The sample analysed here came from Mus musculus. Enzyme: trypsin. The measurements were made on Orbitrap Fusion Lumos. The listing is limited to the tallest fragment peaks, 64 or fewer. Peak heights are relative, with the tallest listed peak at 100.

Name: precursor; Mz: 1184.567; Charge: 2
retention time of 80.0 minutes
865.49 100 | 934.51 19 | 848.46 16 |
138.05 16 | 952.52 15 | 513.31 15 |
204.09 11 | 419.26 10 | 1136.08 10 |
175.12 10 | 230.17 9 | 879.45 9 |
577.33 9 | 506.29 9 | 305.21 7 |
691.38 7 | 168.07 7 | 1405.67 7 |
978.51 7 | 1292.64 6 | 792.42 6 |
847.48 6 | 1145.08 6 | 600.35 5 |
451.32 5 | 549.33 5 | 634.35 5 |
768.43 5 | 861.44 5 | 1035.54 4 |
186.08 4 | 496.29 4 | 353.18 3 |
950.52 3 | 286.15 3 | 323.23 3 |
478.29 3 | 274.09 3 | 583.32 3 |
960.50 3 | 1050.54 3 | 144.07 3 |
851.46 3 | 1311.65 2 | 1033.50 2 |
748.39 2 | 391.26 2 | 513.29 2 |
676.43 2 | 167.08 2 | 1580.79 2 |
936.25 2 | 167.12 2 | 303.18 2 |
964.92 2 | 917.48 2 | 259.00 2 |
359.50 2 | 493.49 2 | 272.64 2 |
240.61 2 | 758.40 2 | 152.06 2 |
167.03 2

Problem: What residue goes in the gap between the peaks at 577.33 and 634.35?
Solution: Here the gap is 57.02, a match for glycine (G) with its residue mass of 57.02.

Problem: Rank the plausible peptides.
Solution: (tmtpro)-NSAGGTSVGWDS(ph)PPASPLQR
Certainty: high, 99%

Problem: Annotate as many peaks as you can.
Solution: 175.12 y1; 286.15 y2-NH3; 303.18 y2; 305.21 intact tag; 353.18 internal-PPAS; 391.26 a1; 419.26 b1; 478.29 a2; 496.29 y4-NH3; 506.29 b2; 513.31 y4; 549.33 a3; 577.33 b3; 583.32 y5-NH3; 600.35 y5; 634.35 b4; 768.43 y7; 792.42 b6; 847.48 y8-H2O; 848.46 y8-NH3; 851.46 a7; 861.44 b7-H2O; 865.49 y8; 879.45 b7; 934.51 y9-H3PO4; 950.52 a8; 960.50 b8-H2O; 978.51 b8; 1035.54 b9; 1292.64 y12-H3PO4; 1405.67 b12-H3PO4

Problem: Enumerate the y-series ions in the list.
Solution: y1, y2, y4, y5, y7 and y8.

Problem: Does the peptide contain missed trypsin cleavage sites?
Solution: Count: 0.